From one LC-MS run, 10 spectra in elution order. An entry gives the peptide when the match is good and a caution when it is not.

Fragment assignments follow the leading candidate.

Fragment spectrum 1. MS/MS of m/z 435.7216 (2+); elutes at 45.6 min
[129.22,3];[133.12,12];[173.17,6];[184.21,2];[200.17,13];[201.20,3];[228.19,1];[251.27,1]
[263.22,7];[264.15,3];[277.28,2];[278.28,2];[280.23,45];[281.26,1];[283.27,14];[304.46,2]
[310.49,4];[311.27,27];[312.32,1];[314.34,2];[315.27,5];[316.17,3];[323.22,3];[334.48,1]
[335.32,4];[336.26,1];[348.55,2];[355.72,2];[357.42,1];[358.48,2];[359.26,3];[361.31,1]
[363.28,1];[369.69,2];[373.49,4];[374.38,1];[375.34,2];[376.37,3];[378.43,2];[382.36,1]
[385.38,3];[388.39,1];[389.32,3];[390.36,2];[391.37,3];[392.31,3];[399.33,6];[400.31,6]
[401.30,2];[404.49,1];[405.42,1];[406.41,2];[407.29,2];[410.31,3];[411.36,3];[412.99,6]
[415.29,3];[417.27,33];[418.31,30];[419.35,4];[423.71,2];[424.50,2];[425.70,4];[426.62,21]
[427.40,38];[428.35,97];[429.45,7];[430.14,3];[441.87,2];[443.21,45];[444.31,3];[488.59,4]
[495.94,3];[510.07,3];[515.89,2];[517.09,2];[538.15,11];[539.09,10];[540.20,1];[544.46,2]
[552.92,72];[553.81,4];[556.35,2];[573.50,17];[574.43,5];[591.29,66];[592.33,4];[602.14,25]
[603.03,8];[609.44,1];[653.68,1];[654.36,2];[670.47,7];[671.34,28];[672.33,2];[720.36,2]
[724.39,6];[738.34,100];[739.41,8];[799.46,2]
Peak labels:
m/z 133.12: y1 +N
m/z 280.23: y2 +F
m/z 443.21: y3 +Y
m/z 671.34: y5 +DI
m/z 799.46: y6 +K
m/z 200.17: b2 +AK
m/z 315.27: b3 +D
m/z 428.35: b4 +I
m/z 591.29: b5 +Y
m/z 738.34: b6 +F
m/z 263.22: y2-17
m/z 654.36: y5-17
m/z 410.31: b4-18
m/z 426.62: prec-18^2
m/z 429.45: b4 M+1
m/z 444.31: y3 M+1
m/z 592.33: b5 M+1
m/z 672.33: y5 M+1
m/z 739.41: b6 M+1
Best match: AKDIYFN
Certainty: 0.99
Close rivals: none
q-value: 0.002; Protein match: Chaperonin GroEL (groEL, P0C923); Protein's organism: Borreliella burgdorferi; Peptide ends: one end was not made by the enzyme

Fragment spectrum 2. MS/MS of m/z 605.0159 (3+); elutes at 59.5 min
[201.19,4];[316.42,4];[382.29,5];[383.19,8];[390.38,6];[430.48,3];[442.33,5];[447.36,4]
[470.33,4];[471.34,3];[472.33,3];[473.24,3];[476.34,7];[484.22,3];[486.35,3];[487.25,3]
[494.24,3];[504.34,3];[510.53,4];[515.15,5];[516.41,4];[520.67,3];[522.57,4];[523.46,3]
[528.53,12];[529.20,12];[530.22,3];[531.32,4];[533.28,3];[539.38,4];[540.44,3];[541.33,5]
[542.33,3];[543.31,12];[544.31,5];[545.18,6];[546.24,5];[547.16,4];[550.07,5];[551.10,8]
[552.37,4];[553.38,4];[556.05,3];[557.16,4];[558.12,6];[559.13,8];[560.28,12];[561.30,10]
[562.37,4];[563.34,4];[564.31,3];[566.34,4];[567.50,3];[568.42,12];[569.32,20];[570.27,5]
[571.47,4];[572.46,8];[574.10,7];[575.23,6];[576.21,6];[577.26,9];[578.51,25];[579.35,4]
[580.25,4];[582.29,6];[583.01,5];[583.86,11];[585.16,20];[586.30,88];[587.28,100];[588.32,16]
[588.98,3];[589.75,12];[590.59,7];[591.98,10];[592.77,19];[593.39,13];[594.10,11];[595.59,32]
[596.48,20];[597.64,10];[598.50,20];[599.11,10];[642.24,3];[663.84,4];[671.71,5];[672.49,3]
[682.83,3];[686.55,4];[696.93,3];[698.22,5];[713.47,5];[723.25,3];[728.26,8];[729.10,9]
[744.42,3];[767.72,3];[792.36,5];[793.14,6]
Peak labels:
m/z 543.31: y5
m/z 713.47: y7 +AV
m/z 470.33: b4
m/z 585.16: b5 +D
m/z 586.30: b11^2
m/z 544.31: y5 M+1
Best match: VEKIDIKGTDAVTGLPR picked at isotope +1
Certainty: 0.99
Close rivals: none
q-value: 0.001; Protein match: Cell shape-determining protein MreB (mreB, O51657); Protein's organism: Borreliella burgdorferi

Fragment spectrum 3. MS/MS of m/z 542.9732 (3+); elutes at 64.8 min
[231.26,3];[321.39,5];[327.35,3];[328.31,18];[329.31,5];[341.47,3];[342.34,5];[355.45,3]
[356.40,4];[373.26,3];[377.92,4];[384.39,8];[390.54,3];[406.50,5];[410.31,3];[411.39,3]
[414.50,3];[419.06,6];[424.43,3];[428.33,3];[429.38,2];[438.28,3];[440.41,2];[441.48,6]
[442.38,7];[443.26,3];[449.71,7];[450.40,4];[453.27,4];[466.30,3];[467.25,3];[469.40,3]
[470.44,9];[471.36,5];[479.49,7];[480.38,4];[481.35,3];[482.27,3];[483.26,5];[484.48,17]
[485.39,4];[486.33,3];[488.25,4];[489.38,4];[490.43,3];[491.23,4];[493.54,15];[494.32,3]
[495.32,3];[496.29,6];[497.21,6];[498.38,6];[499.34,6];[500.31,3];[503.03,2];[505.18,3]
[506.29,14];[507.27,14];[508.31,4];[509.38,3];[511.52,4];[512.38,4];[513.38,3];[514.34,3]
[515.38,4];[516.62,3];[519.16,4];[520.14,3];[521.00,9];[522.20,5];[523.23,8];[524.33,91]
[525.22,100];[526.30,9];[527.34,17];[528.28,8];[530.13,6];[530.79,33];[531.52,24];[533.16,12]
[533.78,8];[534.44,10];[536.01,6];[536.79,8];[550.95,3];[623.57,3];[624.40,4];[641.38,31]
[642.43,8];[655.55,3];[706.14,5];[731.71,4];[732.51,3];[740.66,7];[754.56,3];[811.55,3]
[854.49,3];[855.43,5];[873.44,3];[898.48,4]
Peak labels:
m/z 527.34: y5
m/z 641.38: y6 +N
m/z 754.56: y7 +I
m/z 811.55: y8 +G
m/z 898.48: y9 +S
m/z 493.54: y10^2 +S
m/z 873.44: b9
m/z 533.78: y11-18^2
m/z 525.22: b5-18
m/z 526.30: b5-18 M+1
m/z 528.28: y5 M+1
Best match: EGLKN[Deamidated]VSSGINPIGIK
Certainty: 0.95
Close rivals: none
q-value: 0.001; Protein match: Chaperonin GroEL (groEL, P0C923); Protein's organism: Borreliella burgdorferi

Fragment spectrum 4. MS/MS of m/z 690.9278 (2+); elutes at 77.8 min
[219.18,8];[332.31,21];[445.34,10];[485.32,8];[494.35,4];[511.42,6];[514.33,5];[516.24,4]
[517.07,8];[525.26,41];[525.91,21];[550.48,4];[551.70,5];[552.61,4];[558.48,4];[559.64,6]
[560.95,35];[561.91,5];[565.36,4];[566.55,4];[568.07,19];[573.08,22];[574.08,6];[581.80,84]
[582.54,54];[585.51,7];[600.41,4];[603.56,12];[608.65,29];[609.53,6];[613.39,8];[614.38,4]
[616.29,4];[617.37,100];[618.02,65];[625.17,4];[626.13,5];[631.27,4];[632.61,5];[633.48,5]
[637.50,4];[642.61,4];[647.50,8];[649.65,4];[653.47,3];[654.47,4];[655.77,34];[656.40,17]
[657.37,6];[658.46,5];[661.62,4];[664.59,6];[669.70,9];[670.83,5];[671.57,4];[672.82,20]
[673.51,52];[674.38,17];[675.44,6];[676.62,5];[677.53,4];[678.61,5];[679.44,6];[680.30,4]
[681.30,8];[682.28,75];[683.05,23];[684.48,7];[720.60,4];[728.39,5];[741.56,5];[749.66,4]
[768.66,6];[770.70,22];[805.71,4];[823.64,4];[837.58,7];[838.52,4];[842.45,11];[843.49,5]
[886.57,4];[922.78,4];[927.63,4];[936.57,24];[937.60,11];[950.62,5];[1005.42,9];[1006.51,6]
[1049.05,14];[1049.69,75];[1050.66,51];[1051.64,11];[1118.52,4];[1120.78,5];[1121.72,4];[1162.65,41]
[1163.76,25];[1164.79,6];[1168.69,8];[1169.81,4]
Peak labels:
m/z 219.18: y2 +AE
m/z 332.31: y3 +I
m/z 445.34: y4 +I
m/z 558.48: y5 +L
m/z 671.57: y6 +L
m/z 1168.69: y11
m/z 485.32: b5
m/z 613.39: b6 +K
m/z 823.64: b8 +PL
m/z 936.57: b9 +L
m/z 1049.69: b10 +I
m/z 525.26: b10^2
m/z 1162.65: b11 +I
m/z 581.80: b11^2
m/z 617.37: b12^2 +A
m/z 653.47: y6-18
m/z 682.28: prec-18^2
m/z 614.38: b6 M+1
m/z 937.60: b9 M+1
m/z 1050.66: b10 M+1
m/z 1163.76: b11 M+1
m/z 1169.81: y11 M+1
Best match: VLGTNKPLLIIAE
Certainty: 0.99
Close rivals: none
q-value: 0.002; Protein match: Chaperonin GroEL (groEL, P0C923); Protein's organism: Borreliella burgdorferi; Peptide ends: one end was not made by the enzyme

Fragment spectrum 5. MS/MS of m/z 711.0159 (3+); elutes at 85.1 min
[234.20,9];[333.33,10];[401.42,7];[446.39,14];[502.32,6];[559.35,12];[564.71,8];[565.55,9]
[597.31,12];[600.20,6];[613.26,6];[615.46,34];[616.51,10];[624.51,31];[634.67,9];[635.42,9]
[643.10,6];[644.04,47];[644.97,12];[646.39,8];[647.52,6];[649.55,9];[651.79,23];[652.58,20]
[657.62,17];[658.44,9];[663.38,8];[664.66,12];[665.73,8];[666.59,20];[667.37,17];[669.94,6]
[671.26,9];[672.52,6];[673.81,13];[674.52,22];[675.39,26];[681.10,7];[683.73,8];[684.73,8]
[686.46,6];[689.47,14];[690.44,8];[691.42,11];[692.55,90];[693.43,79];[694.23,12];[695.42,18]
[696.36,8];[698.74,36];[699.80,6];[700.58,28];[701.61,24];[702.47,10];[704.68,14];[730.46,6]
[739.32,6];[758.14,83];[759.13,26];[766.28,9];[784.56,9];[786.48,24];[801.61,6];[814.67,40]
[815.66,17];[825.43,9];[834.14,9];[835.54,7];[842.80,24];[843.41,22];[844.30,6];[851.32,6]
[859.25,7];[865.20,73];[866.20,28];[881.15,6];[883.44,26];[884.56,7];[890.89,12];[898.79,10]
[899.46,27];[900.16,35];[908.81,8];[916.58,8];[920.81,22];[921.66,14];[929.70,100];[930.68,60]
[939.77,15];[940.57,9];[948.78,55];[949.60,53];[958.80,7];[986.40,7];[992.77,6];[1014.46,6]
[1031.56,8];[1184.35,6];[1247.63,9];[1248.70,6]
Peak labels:
m/z 643.10: y5
m/z 564.71: y9^2
m/z 644.04: y11^2 +GT
m/z 700.58: y12^2 +I
m/z 758.14: y13^2 +D
m/z 814.67: y14^2 +I
m/z 865.20: y15^2 +T
m/z 929.70: y16^2 +E
m/z 657.62: y17^3 +I
m/z 1014.46: y18^2 +G
m/z 843.41: b8
m/z 615.46: y10^2 or b12^2
m/z 900.16: y7 or b9
m/z 844.30: b8 M+1
Best match: TGIETIDIGTPMWAMHSLR picked at isotope +2
Certainty: 0.90
Close rivals: none
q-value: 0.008; Protein match: Probable M18 family aminopeptidase 2 (apeB, O51572); Protein's organism: Borreliella burgdorferi

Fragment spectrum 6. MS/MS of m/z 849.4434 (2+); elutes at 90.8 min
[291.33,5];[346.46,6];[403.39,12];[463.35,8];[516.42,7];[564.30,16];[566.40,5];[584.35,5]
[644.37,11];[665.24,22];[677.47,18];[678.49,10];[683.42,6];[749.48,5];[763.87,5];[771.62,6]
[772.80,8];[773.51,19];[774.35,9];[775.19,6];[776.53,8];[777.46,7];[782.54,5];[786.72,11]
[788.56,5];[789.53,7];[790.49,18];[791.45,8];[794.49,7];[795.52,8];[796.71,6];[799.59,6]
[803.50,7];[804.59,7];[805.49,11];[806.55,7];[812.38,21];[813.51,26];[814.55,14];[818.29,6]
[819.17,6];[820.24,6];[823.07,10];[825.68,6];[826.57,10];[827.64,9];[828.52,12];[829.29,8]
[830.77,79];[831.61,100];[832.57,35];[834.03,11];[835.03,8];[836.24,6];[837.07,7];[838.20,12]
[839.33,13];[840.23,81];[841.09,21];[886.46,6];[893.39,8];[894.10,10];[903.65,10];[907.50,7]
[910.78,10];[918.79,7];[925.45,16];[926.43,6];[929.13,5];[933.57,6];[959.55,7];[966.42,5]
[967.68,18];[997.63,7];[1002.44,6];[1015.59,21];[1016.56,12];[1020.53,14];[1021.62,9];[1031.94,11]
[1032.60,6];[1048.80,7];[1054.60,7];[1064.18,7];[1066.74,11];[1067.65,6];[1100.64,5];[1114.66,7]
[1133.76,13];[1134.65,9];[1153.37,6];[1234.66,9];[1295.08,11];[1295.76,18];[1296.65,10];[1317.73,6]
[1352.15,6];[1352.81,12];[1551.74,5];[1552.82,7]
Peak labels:
m/z 291.33: y3 +SGK
m/z 463.35: y5 +TA
m/z 564.30: y6 +T
m/z 677.47: y7 +L
m/z 790.49: y8 +L
m/z 903.65: y9 +L
m/z 1066.74: y10 +Y
m/z 794.49: b7
m/z 907.50: b8 +L
m/z 1020.53: b9 +L
m/z 1234.66: b11 +LT
m/z 773.51: y8-17
m/z 1002.44: b9-18
m/z 1317.73: b12-18
m/z 840.23: prec-18^2
m/z 678.49: y7 M+1
m/z 774.35: y8-17 M+1
m/z 791.45: y8 M+1
m/z 1021.62: b9 M+1
m/z 1067.65: y10 M+1
Best match: DLTDDAYLLLTTASGK picked at isotope +1
Certainty: 0.99
Close rivals: none
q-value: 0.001; Protein match: DNA gyrase subunit A (gyrA, O51396); Protein's organism: Borreliella burgdorferi

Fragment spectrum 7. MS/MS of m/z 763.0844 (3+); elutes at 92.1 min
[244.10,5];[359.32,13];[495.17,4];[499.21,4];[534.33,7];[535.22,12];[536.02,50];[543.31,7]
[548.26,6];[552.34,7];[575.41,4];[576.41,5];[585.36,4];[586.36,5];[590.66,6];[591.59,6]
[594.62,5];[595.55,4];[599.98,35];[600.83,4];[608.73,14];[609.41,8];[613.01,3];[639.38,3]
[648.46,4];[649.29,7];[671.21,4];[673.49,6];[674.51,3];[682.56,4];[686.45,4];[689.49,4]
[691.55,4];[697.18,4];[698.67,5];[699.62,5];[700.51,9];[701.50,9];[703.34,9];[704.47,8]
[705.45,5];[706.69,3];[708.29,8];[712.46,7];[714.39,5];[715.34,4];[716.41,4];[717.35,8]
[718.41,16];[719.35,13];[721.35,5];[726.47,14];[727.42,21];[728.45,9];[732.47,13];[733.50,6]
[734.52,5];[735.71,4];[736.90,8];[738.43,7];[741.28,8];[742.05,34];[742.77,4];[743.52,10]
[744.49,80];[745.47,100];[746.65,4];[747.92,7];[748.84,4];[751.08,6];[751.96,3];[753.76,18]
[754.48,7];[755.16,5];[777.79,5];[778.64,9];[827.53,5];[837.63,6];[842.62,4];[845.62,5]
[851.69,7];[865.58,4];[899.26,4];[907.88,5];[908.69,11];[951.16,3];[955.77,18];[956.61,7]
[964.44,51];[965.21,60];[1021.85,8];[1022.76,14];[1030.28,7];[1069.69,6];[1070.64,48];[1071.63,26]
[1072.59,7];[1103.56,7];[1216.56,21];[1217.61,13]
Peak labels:
m/z 244.10: y2 +PK
m/z 359.32: y3 +D
m/z 585.36: y5 +II
m/z 732.47: y6 +F
m/z 845.62: y7 +I
m/z 536.02: y10^2 +PGA
m/z 951.16: y17^2
m/z 499.21: b5
m/z 1103.56: b10
m/z 1216.56: b11 +L
m/z 608.73: b11^2
m/z 964.44: b18^2
m/z 827.53: y7-18
m/z 599.98: b11-18^2
m/z 955.77: b18-18^2 or y9-18
m/z 1070.64: y10 or b20^2
m/z 733.50: y6 M+1
m/z 1217.61: b11 M+1
Best match: NLTGIKDMETLPGAIFIIDPK picked at isotope +1
Certainty: 0.99
Close rivals: none
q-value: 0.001; Protein match: Small ribosomal subunit protein uS2 (rpsB, O51149); Protein's organism: Borreliella burgdorferi

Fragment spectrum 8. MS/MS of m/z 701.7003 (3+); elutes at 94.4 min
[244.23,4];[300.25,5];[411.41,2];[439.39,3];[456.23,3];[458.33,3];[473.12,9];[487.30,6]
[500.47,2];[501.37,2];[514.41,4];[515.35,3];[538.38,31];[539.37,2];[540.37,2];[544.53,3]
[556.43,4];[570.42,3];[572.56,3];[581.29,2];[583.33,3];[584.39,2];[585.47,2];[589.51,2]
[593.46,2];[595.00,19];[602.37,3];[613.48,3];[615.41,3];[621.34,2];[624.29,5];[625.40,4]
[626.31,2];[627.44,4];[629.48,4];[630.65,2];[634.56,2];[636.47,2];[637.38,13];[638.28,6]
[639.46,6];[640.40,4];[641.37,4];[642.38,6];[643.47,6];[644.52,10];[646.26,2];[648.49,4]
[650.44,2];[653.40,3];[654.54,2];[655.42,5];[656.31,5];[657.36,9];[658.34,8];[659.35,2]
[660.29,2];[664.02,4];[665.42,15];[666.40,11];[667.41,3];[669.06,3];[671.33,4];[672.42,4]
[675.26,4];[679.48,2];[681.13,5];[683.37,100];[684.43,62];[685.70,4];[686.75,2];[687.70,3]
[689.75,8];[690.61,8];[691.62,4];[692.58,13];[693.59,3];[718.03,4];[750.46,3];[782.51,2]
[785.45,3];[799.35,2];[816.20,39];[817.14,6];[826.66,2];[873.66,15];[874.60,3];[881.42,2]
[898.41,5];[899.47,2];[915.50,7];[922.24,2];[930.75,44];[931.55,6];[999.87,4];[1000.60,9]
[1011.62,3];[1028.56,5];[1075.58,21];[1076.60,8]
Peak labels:
m/z 637.38: y5
m/z 750.46: y6 +L
m/z 1075.58: y9 +PDI
m/z 538.38: y9^2
m/z 595.00: y10^2 +I
m/z 644.52: y11^2 +V
m/z 816.20: y14^2 +PVF
m/z 873.66: y15^2 +D
m/z 930.75: y16^2 +N
m/z 473.12: b4
m/z 915.50: b8
m/z 1028.56: b9 +I
m/z 799.35: b7-17
m/z 638.28: y5 M+1
m/z 1076.60: y9 M+1
Best match: NENDPVFVIPDILPHLDR
Certainty: 0.99
Close rivals: none
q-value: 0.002; Protein match: Probable M18 family aminopeptidase 1 (apeA, P0C925); Protein's organism: Borreliella burgdorferi; Peptide ends: one end was not made by the enzyme

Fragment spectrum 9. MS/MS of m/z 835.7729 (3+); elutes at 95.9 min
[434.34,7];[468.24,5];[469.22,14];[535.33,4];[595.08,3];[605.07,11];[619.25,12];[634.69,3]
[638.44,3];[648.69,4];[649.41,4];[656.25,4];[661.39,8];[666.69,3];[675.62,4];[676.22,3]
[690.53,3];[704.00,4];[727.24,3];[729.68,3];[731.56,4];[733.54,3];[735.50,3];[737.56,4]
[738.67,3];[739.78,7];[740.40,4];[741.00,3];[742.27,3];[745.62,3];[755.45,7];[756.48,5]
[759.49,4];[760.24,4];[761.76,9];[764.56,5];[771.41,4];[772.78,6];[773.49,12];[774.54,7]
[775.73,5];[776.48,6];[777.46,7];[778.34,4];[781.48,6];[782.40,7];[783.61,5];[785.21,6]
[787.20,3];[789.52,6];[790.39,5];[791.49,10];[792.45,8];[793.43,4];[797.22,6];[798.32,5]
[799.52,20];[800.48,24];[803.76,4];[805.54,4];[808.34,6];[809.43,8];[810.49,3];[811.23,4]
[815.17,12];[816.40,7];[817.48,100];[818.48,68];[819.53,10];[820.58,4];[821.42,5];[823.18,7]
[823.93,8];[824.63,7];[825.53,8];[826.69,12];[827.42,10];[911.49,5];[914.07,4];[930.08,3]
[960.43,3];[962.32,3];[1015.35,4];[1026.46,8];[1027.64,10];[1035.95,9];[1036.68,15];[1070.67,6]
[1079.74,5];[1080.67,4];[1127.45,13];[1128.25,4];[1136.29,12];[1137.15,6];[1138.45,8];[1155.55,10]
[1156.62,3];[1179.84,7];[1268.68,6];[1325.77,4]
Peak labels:
m/z 434.34: y4
m/z 661.39: y6 +NL
m/z 911.49: y8 +SY
m/z 1026.46: y9 +D
m/z 1155.55: y10 +E
m/z 1268.68: y11 +L
m/z 619.25: b10^2
m/z 1035.95: b17^2
m/z 1136.29: b19^2 +SI
m/z 1127.45: b19-18^2 or b19-17^2
m/z 1156.62: y10 M+1
Best match: LYSLKEFQNILEDSYNLSISK picked at isotope +1
Certainty: 0.90
Close rivals: LYSLKEFQN[Deamidated]ILEDSYNLSISK (0.05)
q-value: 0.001; Protein match: CdsI (P70839); Protein's organism: Borreliella burgdorferi

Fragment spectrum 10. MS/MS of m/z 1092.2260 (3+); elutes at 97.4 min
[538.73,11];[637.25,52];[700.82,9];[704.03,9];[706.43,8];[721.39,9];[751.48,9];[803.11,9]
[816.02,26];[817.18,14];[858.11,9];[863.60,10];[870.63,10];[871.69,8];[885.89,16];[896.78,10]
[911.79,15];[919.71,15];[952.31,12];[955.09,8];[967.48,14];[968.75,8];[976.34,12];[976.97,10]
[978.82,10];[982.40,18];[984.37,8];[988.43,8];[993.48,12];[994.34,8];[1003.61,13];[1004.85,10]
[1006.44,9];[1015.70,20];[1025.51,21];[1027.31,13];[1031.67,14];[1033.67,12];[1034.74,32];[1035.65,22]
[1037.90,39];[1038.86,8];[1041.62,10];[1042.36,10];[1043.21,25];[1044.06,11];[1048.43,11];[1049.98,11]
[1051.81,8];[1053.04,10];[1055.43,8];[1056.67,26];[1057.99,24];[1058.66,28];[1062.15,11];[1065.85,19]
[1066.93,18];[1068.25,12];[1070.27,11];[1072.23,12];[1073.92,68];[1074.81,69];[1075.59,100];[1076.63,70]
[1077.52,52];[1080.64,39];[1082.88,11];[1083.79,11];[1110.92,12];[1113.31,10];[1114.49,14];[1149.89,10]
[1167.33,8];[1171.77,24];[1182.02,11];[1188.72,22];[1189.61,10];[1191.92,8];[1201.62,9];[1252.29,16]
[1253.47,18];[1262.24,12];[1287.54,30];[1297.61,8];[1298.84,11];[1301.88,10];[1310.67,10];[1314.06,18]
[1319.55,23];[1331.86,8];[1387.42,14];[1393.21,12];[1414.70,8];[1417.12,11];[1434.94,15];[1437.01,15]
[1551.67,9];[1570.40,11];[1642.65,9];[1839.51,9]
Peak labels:
m/z 637.25: y5
m/z 863.60: y7 +IL
m/z 1075.59: y9 +PD
m/z 1188.72: y10 +I
m/z 1287.54: y11 +V
m/z 1434.94: y12 +F
m/z 816.02: y14^2 +PV
m/z 1252.29: y22^2
m/z 1034.74: y27^3
m/z 1055.43: b10
m/z 1642.65: b15
m/z 870.63: b16^2 +P
m/z 993.48: b18^2 +VF
m/z 1262.24: b23^2
m/z 1414.70: y25-17^2
m/z 1043.21: b19^2 or y18-18^2
m/z 1076.63: y9 M+1
m/z 1189.61: y10 M+1
Best match: NGEKVEIN[Deamidated]IGDNENDPVFVIPDILPHLDR picked at isotope +2
Certainty: 0.50
Close rivals: N[Deamidated]GEKVEINIGDNENDPVFVIPDILPHLDR picked at isotope +2 (0.30)
Protein match: Probable M18 family aminopeptidase 1 (apeA, P0C925); Protein's organism: Borreliella burgdorferi

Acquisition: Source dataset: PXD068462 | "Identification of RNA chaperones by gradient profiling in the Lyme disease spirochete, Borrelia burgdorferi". The sample was taken from Borreliella burgdorferi. Gradient profiling of Borrelia burgdorferi lysate on a glycerol gradient to find RNA-binding proteins that co-sediment with small RNAs and nascent mRNAs. Proteins in each gradient fraction of one lysate were identified by label-free LC-MS/MS; candidate proteins were then tested for RNA chaperone activity in vitro. Cell lysate separated on 10-40% glycerol gradient into 20 fractions; filter-aided SDS/urea digestion with trypsin, C18 desalting; nanoAcquity BEH C18 nanoLC, LTQ Orbitrap Velos, top-10 data-dependent CID, label-free. Recorded for this sample: run type: fraction series; strain: B31-5A4; material: cell lysate; medium: BSK-II medium; extract: glycerol gradient 10-40% fraction; fraction: fraction 7. The sample was digested using trypsin. Data were collected with CID fragmentation on LTQ Orbitrap Velos. Fragment tolerance: 0.5 m/z.